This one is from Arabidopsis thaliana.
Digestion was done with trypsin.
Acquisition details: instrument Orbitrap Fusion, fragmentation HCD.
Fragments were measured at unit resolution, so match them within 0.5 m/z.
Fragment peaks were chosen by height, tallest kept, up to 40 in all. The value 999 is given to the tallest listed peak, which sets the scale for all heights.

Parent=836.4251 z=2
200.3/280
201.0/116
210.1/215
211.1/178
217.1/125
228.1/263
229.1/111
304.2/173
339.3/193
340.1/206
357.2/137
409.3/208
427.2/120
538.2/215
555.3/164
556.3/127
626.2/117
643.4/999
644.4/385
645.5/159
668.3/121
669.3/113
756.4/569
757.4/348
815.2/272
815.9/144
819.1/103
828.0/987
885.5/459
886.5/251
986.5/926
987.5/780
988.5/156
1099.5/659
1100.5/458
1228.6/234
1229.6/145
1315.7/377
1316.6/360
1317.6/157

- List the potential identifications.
  - QVESELTELPLEER, 99%

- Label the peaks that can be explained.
  y2 (304.2), y5 (643.4), y6 (756.4), y7 (885.5), y8 (986.5), y9 (1099.5), y10 (1228.6), y11 (1315.7), b2 (228.1), b3 (357.2), y5-NH3 (626.2), b2-H2O (210.1), b3-H2O (339.3), b3-NH3 (340.1), b4-NH3 (427.2), b5-H2O (555.3), b6-H2O (668.3), y5 iso1 (644.4), y6 iso1 (757.4), y7 iso1 (886.5), y9 iso1 (1100.5), y10 iso1 (1229.6), y11 iso1 (1316.6)

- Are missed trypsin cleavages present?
  Count: 0.